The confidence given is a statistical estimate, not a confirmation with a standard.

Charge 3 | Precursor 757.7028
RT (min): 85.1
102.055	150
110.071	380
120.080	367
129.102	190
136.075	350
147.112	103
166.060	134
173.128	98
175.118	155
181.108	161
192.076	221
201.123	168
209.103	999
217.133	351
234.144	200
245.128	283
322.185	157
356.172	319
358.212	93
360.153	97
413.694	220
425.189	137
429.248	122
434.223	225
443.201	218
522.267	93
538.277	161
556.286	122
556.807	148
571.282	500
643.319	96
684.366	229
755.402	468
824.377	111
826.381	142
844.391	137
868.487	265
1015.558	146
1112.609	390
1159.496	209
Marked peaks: 147.112 [y1], 234.144 [y2], 434.223 [y4], 571.282 [y5], 684.366 [y6], 755.402 [y7], 868.487 [y8], 1015.558 [y9], 1112.609 [y10], 556.807 [y10²⁺], 209.103 [b2], 356.172 [b3], 443.201 [b4], 556.286 [b5], 643.319 [b6], 844.391 [b8], 1159.496 [b11], 129.102 [y1-H2O], 425.189 [b4-H2O], 538.277 [b5-H2O], 826.381 [b8-H2O], 413.694 [b8-H2O²⁺], 181.108 [a2], 173.128 [int SI-CO], 201.123 [int SI], 217.133 [int PF-CO], 245.128 [int PF], 322.185 [int AIH], 358.212 [int PFI], 360.153 [int DPF], 429.248 [int PFIA], 102.055 [immonium E], 110.071 [immonium H], 120.080 [immonium F]
Proposed peptide: AHFSISNSAEDPFIAIHAESK
Conf.: 0.99
Other candidates: none
Chemical formula: C101H151N27O33; Matched intensity: 88%; Backbone bonds with an ion: 15 of 20; Measured neutral mass: 2270.087 Da

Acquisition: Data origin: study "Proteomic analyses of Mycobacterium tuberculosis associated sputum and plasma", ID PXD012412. The study covers Mycobacterium tuberculosis and Homo sapiens. Experimental condition: extract: FASP tryptic digest. Enzymatic digestion was performed using trypsin. How were the spectra acquired? On Q Exactive, using HCD.